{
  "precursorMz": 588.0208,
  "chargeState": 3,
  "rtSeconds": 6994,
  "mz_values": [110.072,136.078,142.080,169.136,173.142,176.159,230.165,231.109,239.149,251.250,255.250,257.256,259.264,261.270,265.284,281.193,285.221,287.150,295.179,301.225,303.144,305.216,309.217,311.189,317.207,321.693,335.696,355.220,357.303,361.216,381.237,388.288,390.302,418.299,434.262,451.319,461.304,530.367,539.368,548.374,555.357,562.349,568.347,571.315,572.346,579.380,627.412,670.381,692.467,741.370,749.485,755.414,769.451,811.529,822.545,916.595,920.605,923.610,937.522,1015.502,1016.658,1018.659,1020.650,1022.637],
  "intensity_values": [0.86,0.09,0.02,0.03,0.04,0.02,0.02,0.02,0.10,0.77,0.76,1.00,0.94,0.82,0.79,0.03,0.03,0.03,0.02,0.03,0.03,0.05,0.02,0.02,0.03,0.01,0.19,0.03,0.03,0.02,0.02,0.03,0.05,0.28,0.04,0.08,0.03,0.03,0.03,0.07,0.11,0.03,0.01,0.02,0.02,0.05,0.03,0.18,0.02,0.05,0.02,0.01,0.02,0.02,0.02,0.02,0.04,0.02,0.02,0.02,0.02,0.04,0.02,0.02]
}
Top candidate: (+304.21)-LHDVLMGLQK(+304.21)
Conf.: confident, 99%
Mass error: -3.5 ppm | Bond coverage: 8 of 9 | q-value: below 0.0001 | Observed mass: 1761.041 Da | Residues the ladder does not order: L5-M6
What each peak is:
110.072  imm. H
305.216  whole tag
335.696  b3++
390.302  a1+
418.299  b1+
451.319  y1+
555.357  b2+
562.349  y2-NH3+
579.380  y2+
670.381  b3+
692.467  y3+
749.485  y4+
769.451  b4+

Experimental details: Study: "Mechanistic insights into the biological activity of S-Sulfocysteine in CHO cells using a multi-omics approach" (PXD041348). Sampled organism(s): Cricetulus griseus. Sample details: run type: fraction series; strain: CHO-K1 GS; material: cells; extract: tryptic peptides, high pH reversed-phase fraction; fraction: fraction 4. Cleaved with trypsin. Measurements were performed with timsTOF Pro as the instrument.